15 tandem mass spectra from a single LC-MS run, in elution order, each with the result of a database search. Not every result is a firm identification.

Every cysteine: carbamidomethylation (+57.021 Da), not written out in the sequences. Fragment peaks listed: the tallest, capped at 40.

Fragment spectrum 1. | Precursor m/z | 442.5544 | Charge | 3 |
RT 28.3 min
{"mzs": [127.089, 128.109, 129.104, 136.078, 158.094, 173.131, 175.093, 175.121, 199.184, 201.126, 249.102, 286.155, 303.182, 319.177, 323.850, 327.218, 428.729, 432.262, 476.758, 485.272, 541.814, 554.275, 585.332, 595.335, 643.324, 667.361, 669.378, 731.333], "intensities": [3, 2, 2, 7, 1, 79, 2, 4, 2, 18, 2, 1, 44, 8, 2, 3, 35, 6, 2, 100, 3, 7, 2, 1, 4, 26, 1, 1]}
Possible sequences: {"EKETQDYISGR": 0.90}
Ions assigned: 136.078 is imm Y, 158.094 is y1-NH3, 175.121 is y1, 319.177 is y3, 432.262 is y4, 731.333 is b6

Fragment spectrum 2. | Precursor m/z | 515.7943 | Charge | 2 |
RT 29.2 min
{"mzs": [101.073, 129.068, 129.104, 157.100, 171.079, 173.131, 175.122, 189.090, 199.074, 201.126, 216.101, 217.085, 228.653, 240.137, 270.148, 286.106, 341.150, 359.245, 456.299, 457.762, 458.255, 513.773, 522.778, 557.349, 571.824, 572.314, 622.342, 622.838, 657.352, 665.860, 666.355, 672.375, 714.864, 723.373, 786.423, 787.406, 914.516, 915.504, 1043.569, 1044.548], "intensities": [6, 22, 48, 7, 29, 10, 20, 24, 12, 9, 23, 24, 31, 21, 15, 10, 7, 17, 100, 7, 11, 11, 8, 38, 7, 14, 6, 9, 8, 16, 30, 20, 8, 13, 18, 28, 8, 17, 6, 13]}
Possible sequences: {"GVAGTVYVHK": 0.60}
Ions assigned: 129.104 is a2, 157.100 is b2, 786.423 is y7-NH3

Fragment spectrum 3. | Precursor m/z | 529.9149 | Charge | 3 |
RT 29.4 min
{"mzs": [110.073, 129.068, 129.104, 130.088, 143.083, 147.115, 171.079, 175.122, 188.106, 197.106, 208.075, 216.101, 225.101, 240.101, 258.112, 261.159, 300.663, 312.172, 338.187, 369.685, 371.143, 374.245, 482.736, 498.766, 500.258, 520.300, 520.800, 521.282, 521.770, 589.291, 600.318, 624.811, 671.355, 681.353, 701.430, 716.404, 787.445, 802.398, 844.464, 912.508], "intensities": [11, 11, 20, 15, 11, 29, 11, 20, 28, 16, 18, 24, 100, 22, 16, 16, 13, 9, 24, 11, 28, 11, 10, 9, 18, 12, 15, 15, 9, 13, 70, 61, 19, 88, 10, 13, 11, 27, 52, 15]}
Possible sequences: {"HM(ox)NLESSPEDVSAR": 0.50}
Ions assigned: 110.073 is imm H, 175.122 is y1, 371.143 is a3

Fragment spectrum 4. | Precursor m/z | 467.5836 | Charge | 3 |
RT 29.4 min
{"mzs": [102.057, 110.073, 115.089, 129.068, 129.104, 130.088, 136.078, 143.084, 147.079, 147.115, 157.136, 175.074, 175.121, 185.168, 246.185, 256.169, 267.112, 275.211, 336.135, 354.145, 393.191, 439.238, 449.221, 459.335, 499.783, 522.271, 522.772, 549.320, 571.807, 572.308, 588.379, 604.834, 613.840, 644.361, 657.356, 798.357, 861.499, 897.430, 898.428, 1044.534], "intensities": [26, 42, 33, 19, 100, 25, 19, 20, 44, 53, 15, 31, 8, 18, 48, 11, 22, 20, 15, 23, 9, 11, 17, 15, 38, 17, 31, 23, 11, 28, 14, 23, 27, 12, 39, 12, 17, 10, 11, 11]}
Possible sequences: {"SSEVHCIEAIKK": 0.99}
Ions assigned: 102.057 is imm E, 110.073 is imm H, 129.104 is y1-H2O, 130.088 is y1-NH3, 147.079 is a2, 147.115 is y1, 175.074 is b2, 275.211 is y2, 459.335 is y4, 499.783 is y8++, 549.320 is y9++, 588.379 is y5, 604.834 is y10-H2O++, 613.840 is y10++, 657.356 is y11++, 861.499 is y7

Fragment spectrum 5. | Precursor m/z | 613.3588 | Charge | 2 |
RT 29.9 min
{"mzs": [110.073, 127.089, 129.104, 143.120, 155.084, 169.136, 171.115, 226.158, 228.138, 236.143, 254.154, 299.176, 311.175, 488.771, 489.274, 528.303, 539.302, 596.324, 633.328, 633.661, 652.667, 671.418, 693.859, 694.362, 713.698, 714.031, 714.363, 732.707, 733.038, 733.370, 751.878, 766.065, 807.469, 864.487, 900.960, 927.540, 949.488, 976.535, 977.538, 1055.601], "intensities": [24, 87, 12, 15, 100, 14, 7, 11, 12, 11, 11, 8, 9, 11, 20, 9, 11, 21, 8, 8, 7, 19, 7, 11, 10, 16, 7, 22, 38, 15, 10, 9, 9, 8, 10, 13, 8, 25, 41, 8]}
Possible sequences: {"GLGAGAQPEIGKK": 0.90}
Ions assigned: 129.104 is y1-H2O, 143.120 is a2, 171.115 is b2, 228.138 is b3, 299.176 is b4, 528.303 is y11++, 671.418 is y6, 927.540 is y9, 1055.601 is y11

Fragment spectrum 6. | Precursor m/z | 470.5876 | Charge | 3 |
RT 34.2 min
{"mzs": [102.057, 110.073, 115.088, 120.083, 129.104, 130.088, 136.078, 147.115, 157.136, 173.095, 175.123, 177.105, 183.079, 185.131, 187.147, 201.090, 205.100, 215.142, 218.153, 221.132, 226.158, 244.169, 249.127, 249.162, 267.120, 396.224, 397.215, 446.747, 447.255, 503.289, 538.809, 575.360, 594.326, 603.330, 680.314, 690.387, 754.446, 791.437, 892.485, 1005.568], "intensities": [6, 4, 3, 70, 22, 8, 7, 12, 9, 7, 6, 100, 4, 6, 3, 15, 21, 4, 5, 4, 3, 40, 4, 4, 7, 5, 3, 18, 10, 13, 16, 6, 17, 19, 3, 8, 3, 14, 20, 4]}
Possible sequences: {"GFEALTTDKTQAK": 0.99}
Ions assigned: 102.057 is imm E, 120.083 is imm F, 129.104 is y1-H2O, 130.088 is y1-NH3, 147.115 is y1, 157.136 is internal AL-CO, 173.095 is internal EA-CO, 177.105 is a2, 183.079 is internal EA-H2O, 185.131 is internal AL, 187.147 is internal LT-CO, 201.090 is internal EA, 205.100 is b2, 215.142 is internal LT, 218.153 is y2, 396.224 is y7++, 446.747 is y8++, 503.289 is y9++, 538.809 is y10++, 575.360 is y5, 594.326 is y11-H2O++, 603.330 is y11++, 690.387 is y6, 791.437 is y7, 892.485 is y8, 1005.568 is y9

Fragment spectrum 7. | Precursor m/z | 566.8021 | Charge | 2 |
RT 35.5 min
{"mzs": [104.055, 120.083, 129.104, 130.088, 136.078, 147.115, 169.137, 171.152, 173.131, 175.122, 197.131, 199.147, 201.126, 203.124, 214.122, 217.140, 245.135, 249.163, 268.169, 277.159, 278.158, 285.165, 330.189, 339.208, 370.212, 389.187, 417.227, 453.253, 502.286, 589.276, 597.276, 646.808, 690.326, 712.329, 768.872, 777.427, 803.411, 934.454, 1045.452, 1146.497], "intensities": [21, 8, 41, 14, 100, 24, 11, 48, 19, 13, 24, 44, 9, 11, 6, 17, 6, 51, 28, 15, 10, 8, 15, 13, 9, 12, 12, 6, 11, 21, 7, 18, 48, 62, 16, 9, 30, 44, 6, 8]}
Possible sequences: {"VVMLTGDNQR": 0.99}
Ions assigned: 104.055 is imm M, 171.152 is a2, 175.122 is y1, 199.147 is b2, 330.189 is b3, 417.227 is y3, 589.276 is y5, 690.326 is y6, 803.411 is y7, 934.454 is y8

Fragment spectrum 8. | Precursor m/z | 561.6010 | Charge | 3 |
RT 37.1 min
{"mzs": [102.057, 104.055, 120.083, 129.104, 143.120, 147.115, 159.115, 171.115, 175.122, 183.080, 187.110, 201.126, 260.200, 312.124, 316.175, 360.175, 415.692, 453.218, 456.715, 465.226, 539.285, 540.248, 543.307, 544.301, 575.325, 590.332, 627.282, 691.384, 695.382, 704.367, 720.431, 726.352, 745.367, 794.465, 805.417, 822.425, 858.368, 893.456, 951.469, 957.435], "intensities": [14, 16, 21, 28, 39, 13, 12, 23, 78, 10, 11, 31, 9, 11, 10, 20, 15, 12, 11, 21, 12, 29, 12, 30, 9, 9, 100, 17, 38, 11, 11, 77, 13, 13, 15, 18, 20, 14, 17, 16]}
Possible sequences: {"GGM(ox)TPHNFVVSSYDR": 0.90}
Ions assigned: 104.055 is imm M, 120.083 is imm F, 159.115 is internal VS-CO, 175.122 is y1, 187.110 is internal VS, 453.218 is y3, 540.248 is y4, 627.282 is y5, 726.352 is y6, 858.368 is b8, 957.435 is b9

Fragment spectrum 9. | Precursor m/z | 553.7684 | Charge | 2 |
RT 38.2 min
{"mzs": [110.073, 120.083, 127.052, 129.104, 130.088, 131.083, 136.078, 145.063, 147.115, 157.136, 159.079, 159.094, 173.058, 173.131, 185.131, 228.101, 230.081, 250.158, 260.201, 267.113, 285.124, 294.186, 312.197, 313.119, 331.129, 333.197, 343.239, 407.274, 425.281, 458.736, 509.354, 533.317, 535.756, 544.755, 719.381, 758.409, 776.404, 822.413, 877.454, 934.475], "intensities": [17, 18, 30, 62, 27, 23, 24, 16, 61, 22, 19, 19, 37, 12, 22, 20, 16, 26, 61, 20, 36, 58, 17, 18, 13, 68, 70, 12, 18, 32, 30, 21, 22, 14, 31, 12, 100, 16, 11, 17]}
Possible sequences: {"GDGTGGESIWK": 0.99}
Ions assigned: 129.104 is y1-H2O, 130.088 is y1-NH3, 131.083 is internal GT-CO, 145.063 is a2, 147.115 is y1, 159.079 is internal GT, 159.094 is imm W, 173.058 is b2, 230.081 is b3, 313.119 is b4-H2O, 331.129 is b4, 333.197 is y2, 458.736 is y9-H2O++, 533.317 is y4, 719.381 is y6, 776.404 is y7, 877.454 is y8, 934.475 is y9

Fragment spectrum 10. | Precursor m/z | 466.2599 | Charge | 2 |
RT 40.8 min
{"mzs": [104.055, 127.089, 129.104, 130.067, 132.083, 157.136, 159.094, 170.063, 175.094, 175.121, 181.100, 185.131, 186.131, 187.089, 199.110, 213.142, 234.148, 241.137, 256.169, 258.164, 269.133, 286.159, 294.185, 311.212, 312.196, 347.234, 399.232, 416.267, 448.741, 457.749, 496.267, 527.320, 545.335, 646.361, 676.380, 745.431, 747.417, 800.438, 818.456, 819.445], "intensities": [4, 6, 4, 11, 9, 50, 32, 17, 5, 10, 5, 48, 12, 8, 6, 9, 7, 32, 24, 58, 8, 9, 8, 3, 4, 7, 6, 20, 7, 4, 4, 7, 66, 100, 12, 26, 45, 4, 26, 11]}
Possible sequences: {"WVTEGLAR": 0.98}
Ions assigned: 159.094 is imm W, 175.121 is y1, 258.164 is a2, 286.159 is b2, 416.267 is y4, 457.749 is prec-NH3++, 646.361 is y6, 745.431 is y7
Likely interfering peptide: LAAMPTISK (2+), giving 185.131 is b2, 234.148 is y2, 256.169 is b3, 347.234 is y3, 545.335 is y5, 676.380 is y6, 747.417 is y7, 818.456 is y8

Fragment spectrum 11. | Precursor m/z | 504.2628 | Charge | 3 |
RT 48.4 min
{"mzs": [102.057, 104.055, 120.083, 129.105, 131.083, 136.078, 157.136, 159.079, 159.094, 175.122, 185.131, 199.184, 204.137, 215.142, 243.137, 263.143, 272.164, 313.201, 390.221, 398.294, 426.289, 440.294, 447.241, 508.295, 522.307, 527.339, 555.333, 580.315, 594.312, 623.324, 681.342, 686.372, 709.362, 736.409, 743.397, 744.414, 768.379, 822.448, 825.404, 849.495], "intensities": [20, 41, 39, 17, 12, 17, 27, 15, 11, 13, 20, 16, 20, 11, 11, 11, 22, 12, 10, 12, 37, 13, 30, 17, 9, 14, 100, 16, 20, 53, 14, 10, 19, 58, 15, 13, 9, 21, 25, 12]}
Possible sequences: {"RVGIEMGSSFGWGK": 0.99}
Ions assigned: 102.057 is imm E, 104.055 is imm M, 120.083 is imm F, 129.105 is y1-H2O, 159.094 is imm W, 204.137 is y2, 215.142 is internal IE-CO, 243.137 is internal IE, 313.201 is b3, 390.221 is y3, 398.294 is a4, 426.289 is b4, 447.241 is y4, 527.339 is a5, 555.333 is b5, 594.312 is y5, 681.342 is y6, 686.372 is b6, 743.397 is b7, 768.379 is y7, 825.404 is y8

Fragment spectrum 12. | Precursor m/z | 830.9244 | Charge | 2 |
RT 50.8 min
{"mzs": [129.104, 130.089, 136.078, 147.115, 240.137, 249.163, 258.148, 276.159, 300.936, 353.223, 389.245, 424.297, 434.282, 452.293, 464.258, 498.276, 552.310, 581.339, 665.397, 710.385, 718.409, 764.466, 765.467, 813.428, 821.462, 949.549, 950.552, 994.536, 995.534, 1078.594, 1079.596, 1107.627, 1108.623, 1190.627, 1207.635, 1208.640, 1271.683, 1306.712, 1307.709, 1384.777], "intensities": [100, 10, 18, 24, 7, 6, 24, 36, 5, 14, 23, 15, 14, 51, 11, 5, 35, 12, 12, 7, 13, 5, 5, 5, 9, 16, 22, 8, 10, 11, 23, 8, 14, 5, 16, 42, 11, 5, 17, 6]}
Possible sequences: {"VNDYDKLYLEFGGK": 0.60}
Ions assigned: 130.089 is y1-NH3, 136.078 is imm Y, 147.115 is y1, 813.428 is y7

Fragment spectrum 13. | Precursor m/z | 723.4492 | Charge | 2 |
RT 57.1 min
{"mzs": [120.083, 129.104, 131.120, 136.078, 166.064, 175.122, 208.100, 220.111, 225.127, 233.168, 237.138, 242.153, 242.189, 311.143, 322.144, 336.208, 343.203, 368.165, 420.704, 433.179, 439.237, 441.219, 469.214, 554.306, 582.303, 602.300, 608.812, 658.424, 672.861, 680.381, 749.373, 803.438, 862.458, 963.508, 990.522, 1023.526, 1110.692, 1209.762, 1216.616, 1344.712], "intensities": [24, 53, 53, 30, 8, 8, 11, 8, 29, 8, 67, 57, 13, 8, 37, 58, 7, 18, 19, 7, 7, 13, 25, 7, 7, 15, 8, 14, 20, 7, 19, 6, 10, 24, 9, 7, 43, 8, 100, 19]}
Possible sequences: {"VHVPEILPLLTSK": 0.90}
Ions assigned: 129.104 is y1-H2O, 237.138 is b2, 336.208 is b3, 658.424 is y6, 1110.692 is y10, 1209.762 is y11

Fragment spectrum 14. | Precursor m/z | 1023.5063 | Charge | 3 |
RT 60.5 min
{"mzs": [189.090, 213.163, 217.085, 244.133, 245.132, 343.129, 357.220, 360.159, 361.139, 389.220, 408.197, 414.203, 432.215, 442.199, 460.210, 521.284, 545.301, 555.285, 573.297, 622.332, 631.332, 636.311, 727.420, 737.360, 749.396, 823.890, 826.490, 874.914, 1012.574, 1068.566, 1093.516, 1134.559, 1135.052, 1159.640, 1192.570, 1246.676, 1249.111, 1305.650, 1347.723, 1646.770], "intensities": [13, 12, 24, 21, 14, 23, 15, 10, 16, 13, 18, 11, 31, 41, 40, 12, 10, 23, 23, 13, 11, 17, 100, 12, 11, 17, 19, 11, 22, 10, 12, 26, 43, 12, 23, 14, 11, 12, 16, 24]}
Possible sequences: {"SESGVIIDPFYLTPDNQVFDAEHLM(ox)SK": 0.90}
Ions assigned: 189.090 is a2, 217.085 is b2, 244.133 is internal SGV, 343.129 is b4-H2O, 357.220 is internal SGVI, 360.159 is internal DPF, 361.139 is b4, 408.197 is internal PFY, 432.215 is a5, 442.199 is b5-H2O, 460.210 is b5, 521.284 is internal PFYL, 545.301 is a6, 555.285 is b6-H2O, 573.297 is b6, 622.332 is internal PFYLT, 631.332 is y5, 823.890 is y14++, 1093.516 is y9, 1134.559 is y19++, 1135.052 is y19++ isotope, 1646.770 is y14

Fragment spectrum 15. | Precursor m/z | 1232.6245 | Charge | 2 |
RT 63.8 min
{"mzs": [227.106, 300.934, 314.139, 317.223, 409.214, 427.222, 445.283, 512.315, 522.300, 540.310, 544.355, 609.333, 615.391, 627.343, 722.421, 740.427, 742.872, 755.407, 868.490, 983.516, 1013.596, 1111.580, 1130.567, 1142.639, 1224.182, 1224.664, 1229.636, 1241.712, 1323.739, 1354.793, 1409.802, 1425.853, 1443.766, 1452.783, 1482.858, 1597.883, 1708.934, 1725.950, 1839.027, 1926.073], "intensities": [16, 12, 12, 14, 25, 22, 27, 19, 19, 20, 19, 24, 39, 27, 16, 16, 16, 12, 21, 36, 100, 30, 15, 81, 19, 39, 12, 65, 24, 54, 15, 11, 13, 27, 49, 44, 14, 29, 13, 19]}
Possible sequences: {"VISENMSM(ox)ITLVESPYFNVFK": 0.35, "VISENM(ox)SMITLVESPYFNVFK": 0.25}
The peaks do not settle the modification site.
Ions assigned, assuming the first: 983.516 is y8-H2O, 1130.567 is y9, 1229.636 is y10, 1443.766 is y12

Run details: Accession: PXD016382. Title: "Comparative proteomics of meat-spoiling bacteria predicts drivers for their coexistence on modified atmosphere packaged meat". Experimental condition: material: bacterial cells; medium: meat simulation medium; time: exponential growth phase. Protease used: trypsin. Mass spectrometer: Q Exactive HF-X. Fragmentation method: HCD.